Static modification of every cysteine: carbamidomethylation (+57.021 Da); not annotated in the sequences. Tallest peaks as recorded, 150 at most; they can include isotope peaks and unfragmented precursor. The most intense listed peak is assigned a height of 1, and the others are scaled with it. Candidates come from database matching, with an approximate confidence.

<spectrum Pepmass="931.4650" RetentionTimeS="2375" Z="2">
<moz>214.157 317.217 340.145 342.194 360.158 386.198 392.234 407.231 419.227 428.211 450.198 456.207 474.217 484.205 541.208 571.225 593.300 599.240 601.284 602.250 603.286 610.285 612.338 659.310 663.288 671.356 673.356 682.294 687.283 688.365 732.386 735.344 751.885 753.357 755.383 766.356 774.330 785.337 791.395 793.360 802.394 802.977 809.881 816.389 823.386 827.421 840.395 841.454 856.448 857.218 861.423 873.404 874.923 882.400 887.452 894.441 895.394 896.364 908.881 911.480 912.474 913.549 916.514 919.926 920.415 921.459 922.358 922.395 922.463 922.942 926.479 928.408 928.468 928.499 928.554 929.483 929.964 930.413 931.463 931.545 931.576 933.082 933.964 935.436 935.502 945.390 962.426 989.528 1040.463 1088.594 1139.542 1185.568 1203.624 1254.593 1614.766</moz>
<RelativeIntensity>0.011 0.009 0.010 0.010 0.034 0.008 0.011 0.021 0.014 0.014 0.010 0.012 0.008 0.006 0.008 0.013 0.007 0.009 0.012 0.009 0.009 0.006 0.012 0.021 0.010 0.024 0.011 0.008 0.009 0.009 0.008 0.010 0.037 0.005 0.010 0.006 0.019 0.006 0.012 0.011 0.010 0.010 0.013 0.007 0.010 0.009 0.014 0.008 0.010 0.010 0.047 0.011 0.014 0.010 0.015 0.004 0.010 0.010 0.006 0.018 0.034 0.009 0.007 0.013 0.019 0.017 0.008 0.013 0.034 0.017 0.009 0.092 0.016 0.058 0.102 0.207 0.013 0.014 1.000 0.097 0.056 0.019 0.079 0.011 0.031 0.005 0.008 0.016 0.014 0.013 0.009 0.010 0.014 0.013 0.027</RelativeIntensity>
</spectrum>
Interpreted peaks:
- b3, 360.158
- b6, 659.310
- y14++, 751.885
- b7, 774.330
- y8, 861.423
- b8, 873.404
- y16++, 874.923
- p-H2O++, 922.463
- p-NH3++, 922.942
- p++, 931.463
- y9, 989.528
- y10, 1088.594
- y11, 1203.624
- b15, 1614.766
Best hit: IMDIGEDVKPLNSSDTK
Est. probability: 0.90
Close rivals: none
Mods: none | Chemical formula: C78H132N20O30S | Precursor error: +0.8 ppm | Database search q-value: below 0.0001

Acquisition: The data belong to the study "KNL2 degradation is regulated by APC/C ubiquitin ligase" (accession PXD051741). Sample species: Arabidopsis thaliana. The sample: extract: IgG bead affinity purification, in-gel tryptic digest. Digestion: trypsin. Tandem mass spectra were obtained on maXis.